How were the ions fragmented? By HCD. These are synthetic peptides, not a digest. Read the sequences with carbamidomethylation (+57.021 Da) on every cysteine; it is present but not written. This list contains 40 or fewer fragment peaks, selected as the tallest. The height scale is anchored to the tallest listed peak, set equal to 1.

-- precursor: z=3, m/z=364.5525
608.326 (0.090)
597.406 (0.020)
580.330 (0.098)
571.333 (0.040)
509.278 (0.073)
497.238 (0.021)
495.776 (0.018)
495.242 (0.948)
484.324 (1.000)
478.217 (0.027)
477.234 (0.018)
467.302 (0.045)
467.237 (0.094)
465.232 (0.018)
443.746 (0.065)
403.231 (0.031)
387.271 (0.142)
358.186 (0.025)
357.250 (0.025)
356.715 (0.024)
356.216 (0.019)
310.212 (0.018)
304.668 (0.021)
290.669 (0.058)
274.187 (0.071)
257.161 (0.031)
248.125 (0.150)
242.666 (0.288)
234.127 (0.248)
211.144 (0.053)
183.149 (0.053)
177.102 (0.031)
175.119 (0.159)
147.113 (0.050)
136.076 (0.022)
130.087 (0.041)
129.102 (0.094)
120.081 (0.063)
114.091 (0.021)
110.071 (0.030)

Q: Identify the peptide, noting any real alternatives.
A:
  NRSHIPLVR (99%)

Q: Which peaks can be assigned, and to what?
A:
- 110.071: immonium H
- 175.119: y1
- 183.149: internal-IP-28
- 211.144: internal-IP
- 242.666: y4^2
- 248.125: b4^2
- 257.161: y2-17
- 274.187: y2
- 304.668: b5^2
- 310.212: internal-PLV
- 358.186: b3
- 387.271: y3
- 467.302: y4-17
- 477.234: b4-18
- 478.217: b4-17
- 484.324: y4
- 495.242: b4
- 580.330: a5
- 597.406: y5
- 608.326: b5

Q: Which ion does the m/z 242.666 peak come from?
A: The ion observed at m/z 242.666 is y4^2. It represents the last 4 residues (PLVR), charge 2+.